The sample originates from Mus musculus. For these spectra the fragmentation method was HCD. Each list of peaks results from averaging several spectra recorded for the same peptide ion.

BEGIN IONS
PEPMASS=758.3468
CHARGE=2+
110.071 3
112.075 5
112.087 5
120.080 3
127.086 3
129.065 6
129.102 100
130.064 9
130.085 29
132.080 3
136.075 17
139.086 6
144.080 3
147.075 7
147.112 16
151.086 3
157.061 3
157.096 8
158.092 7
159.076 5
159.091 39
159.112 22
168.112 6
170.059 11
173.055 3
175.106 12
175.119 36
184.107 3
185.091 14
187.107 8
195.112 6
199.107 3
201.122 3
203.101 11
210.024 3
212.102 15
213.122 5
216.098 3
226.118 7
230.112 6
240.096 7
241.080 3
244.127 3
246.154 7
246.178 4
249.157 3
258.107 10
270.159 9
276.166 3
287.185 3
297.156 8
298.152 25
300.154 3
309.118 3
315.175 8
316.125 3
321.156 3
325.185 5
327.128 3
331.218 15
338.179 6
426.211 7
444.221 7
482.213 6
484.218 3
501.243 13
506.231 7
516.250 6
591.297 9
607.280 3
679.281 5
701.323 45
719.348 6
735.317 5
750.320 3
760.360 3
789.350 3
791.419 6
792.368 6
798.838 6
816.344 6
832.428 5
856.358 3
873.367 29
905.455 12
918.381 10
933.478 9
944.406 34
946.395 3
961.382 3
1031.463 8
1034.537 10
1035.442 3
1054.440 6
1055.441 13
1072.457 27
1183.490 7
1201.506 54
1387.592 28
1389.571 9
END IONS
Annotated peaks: {"112.087": "immonium R-NH3", "129.065": "AG internal", "136.075": "immonium Y", "158.092": "y1-NH3", "159.091": "immonium W", "173.055": "GD internal", "175.119": "y1", "230.112": "EQ-CO internal", "240.096": "EQ-H2O internal", "258.107": "EQ internal", "287.185": "a2", "298.152": "b2-NH3", "315.175": "b2", "316.125": "WE internal", "321.156": "y2-NH3", "327.128": "YY internal", "338.179": "y2", "426.211": "b3-H2O", "444.221": "b3", "484.218": "y3-NH3", "501.243": "y3", "701.323": "y5", "816.344": "y6", "856.358": "y7-NH3", "873.367": "y7", "944.406": "y8", "1054.440": "y9-H2O", "1055.441": "y9-NH3", "1072.457": "y9", "1183.490": "y10-H2O", "1201.506": "y10", "1387.592": "y11"}
Best match: KWEQAGDAEYYR (confident, 99%)
PTMs: none | Chemical formula: C68H94N18O22 | Calculated mass: 1514.6790 Da | Protein: H-2 class I histocompatibility antigen, K-D alpha chain (H2-K1, P01902) | Position in protein: 167-178 | Taxon: Mus musculus | Stretches of unproven order: A8-E9